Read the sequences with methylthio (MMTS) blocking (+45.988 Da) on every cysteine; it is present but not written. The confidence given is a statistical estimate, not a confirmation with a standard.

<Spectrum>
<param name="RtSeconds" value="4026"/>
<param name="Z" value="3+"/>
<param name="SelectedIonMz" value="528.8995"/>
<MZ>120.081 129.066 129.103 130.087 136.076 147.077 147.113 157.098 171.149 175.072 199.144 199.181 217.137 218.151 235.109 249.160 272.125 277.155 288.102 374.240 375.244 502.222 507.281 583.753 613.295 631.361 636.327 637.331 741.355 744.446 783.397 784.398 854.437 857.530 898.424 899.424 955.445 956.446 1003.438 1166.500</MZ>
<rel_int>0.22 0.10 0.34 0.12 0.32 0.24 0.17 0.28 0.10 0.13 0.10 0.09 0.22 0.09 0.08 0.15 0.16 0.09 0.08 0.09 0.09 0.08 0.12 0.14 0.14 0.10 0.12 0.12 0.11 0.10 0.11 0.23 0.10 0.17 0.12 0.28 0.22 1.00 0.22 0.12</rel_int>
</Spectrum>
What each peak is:
y1 +K: 147.11
y2 +A: 218.15
y5 +HEE: 613.30
y6 +Q: 741.36
y7 +I: 854.44
y8 +C: 1003.44
y8^2+: 502.22
y9 +Y: 1166.50
y9^2+: 583.75
b2 +SS: 175.07
y1-H2O: 129.10
y1-NH3: 130.09
b3-H2O: 288.10
a2: 147.08
immonium Y: 136.08
Top candidate: SSMLYCIQHEEAK
P(correct): 0.99
Modifications: only the fixed ones
Chemical formula: C66H105N17O22S3
Matched intensity: 35%
Bonds covered: 8 of 12
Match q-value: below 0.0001
Precursor neutral mass: 1583.677 Da

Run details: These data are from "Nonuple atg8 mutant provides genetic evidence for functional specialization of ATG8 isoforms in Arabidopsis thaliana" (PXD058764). Biological source: Arabidopsis thaliana. The sample: strain: Col-0; material: seedlings, 7-day-old; extract: streptavidin pull-down of biotinylated proteins, on-bead trypsin digest. The digestion used trypsin. The measurements used Orbitrap Exploris 480 as the mass spectrometer and HCD for fragmentation.